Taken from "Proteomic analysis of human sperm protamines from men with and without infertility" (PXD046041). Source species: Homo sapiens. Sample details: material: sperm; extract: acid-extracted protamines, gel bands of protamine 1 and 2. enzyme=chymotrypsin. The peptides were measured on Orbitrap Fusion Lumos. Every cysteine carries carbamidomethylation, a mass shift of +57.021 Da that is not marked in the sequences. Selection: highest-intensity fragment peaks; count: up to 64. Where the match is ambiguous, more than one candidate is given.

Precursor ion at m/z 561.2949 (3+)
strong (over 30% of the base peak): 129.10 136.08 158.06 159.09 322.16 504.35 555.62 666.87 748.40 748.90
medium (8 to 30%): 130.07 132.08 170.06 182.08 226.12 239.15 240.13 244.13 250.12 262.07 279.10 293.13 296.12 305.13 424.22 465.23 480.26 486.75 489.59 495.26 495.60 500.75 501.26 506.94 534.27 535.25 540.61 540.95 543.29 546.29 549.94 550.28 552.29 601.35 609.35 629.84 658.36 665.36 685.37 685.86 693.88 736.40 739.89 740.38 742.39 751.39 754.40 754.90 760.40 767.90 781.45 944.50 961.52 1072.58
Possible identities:
1. WYDKKGPAAIQKNY 0.99
Molecular formula: C79H116N20O21 | Explained intensity: 58% | Cleavages seen: 10 of 13 | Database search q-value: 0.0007 | Stretches of unproven order: G6-A8
Fragment ions: [(136.08, "Y immonium"), (159.09, "W immonium"), (182.08, "y1"), (226.12, "internal GPA"), (240.13, "internal PAA"), (244.13, "internal DK"), (279.10, "y2-NH3"), (296.12, "y2"), (322.16, "a2"), (424.22, "y3"), (465.23, "b8-NH3++"), (500.75, "b9-NH3++"), (534.27, "y4-H2O"), (535.25, "y4-NH3"), (552.29, "y4"), (555.62, "parent-NH3+++"), (609.35, "y11++"), (629.84, "b11++"), (658.36, "y12-NH3++"), (665.36, "y5"), (666.87, "y12++"), (685.37, "b12-NH3++"), (693.88, "b12++"), (736.40, "y6"), (739.89, "y13-NH3++"), (742.39, "b13-NH3++"), (748.40, "y13++"), (748.90, "y13++ M+1"), (944.50, "y9-NH3"), (961.52, "y9"), (1072.58, "y10-NH3")]